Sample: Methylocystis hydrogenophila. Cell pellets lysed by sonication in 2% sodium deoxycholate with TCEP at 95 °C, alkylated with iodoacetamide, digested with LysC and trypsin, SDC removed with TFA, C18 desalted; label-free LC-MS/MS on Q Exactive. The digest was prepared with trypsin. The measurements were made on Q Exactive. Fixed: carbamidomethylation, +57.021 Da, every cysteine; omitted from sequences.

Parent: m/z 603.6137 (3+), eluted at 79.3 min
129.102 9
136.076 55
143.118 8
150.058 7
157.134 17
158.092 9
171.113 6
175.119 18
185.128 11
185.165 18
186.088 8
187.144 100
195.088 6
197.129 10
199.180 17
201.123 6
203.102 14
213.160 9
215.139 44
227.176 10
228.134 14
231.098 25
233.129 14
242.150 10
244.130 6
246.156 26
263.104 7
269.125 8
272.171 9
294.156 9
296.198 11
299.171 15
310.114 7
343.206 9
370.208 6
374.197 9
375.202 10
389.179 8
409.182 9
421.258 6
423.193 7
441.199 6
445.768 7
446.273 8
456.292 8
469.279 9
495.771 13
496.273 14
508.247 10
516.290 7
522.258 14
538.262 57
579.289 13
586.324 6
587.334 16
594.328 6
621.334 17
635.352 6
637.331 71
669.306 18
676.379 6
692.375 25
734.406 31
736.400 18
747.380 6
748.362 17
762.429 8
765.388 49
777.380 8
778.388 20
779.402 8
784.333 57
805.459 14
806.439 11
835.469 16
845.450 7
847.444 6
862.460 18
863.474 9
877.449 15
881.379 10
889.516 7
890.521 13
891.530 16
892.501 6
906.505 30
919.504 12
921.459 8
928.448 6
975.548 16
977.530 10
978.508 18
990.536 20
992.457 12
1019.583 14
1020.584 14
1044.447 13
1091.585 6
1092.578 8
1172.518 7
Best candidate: KDFMFDPYQVYEAR (99%)
Mods: none; Formula: C84H117N19O24S; Monoisotopic mass: 1807.8240 Da; Bonds covered: 10 of 13; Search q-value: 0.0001
Annotation: y(1) +R = 175.119, y(2) +A = 246.156, y(3) +E = 375.202, y(4) +Y = 538.262, y(5) +V = 637.331, y(6) +Q = 765.388, y(7) +Y = 928.448, b(2) +KD = 244.130, b(5) +FMF = 669.306, b(6) +D = 784.333, b(7) +P = 881.379, b(7) 2+ = 441.199, b(8) +Y = 1044.447, b(9) +Q = 1172.518, y(1)-NH3 = 158.092, y(6)-H2O = 747.380, y(6)-NH3 = 748.362, y(6)-H2O 2+ = 374.197, internal-PYQ = 389.179, immonium Y = 136.076